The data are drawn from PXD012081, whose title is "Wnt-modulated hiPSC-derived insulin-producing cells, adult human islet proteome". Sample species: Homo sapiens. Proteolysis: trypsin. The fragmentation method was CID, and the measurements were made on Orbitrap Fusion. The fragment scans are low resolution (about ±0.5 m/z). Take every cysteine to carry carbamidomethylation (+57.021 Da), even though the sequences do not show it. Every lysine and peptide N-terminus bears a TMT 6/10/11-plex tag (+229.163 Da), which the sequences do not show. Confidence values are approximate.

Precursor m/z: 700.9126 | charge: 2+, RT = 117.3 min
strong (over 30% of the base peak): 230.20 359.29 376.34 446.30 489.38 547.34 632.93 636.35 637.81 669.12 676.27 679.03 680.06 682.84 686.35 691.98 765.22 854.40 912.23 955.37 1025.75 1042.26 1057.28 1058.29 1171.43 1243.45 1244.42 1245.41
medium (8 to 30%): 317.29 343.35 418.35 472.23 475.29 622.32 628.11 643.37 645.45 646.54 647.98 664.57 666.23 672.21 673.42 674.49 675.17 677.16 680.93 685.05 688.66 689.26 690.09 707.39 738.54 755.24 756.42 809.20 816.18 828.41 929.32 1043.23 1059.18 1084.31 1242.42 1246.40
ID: SETFAFLK
Est. probability: 0.99
Molecular formula: C61[13C]8H107N11[15N]2O17
Precursor error: -0.7 ppm
Cleavages seen: 7 of 7
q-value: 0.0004
Protein match: Sacsin (SACS, Q9NZJ4)
Residues: 4070-4077
Organism: Homo sapiens
Measured neutral mass: 1399.811 Da
Labelled peaks: 691.98 precursor-H2O++, 376.34 y1, 636.35 y3, 955.37 y6, 765.22 b5, 489.38 y2, 854.40 y5, 446.30 b2, 547.34 b3, 707.39 y4, 472.23 y2-NH3, 418.35 a2, 317.29 b1